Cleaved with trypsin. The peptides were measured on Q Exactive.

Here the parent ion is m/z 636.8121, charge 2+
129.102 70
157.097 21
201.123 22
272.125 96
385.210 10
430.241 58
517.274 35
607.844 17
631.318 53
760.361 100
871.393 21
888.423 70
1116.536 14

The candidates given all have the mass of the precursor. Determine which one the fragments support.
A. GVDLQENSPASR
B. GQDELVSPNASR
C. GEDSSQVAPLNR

A

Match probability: 99%
Matched peaks:
- y7, 760.361
- b3, 272.125
- a2, 129.102
- y8, 888.423
- y4, 430.241
- y6, 631.318
- y5, 517.274
- y8-17, 871.393
- b2, 157.097
- y10, 1116.536
- b4, 385.210